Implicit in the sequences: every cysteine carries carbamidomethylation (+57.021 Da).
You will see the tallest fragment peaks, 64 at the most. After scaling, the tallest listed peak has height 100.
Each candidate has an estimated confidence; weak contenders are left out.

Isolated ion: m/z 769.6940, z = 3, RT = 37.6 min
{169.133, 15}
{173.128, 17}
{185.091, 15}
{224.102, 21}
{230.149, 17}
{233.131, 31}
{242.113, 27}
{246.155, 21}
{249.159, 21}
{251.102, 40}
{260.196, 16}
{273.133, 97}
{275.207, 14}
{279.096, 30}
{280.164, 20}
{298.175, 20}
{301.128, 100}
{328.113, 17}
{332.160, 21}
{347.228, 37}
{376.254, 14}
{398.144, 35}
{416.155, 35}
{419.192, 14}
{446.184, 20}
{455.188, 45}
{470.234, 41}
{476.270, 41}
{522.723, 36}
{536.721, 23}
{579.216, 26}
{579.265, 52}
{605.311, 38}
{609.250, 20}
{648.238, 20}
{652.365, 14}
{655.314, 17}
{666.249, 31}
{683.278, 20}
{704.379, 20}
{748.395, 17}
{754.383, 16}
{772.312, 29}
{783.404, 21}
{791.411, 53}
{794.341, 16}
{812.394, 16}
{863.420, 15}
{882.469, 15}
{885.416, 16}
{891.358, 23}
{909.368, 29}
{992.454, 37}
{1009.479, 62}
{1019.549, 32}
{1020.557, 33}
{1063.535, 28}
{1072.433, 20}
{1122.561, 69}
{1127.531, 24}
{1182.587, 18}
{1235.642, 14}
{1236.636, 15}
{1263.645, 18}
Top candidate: HYDYSKDYIIW[Dioxidation]SVEESLK
Assignment confidence: 0.90
Modified residues: dioxidation on W11
Monoisotopic mass: 2306.0743 Da
Precursor mass error: -6.1 ppm
Share of listed intensity explained: 57%
Cleavages seen: 15 of 17
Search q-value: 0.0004
Protein match: Aldo/keto reductase (Fjoh_0714, A5FM22)
Location: 93-110
Species: Flavobacterium johnsoniae
Peak assignments:
251.102 → internal-YS
260.196 → y2
273.133 → a2
279.096 → internal-YD
301.128 → b2
332.160 → internal-IW[Dioxidation]
347.228 → y3
398.144 → b3-H2O
416.155 → b3
419.192 → internal-IW[Dioxidation]S
446.184 → b7-H2O^2
455.188 → b7^2
476.270 → y4
536.721 → b8^2
579.216 → b4
605.311 → y5
648.238 → b5-H2O
666.249 → b5
704.379 → y6
791.411 → y7
794.341 → b6
891.358 → b7-H2O
909.368 → b7
992.454 → y8-NH3
1009.479 → y8
1072.433 → b8
1122.561 → y9
1235.642 → y10
1236.636 → y10 13C

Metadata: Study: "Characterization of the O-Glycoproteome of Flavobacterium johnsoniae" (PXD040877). Sample: Flavobacterium johnsoniae UW101. Recorded for this sample: strain: UW101; material: soluble fraction; extract: SDS-PAGE gel bands, trypsin digest. The proteins had been digested by trypsin. Measurements were performed with Orbitrap Fusion Lumos as the instrument.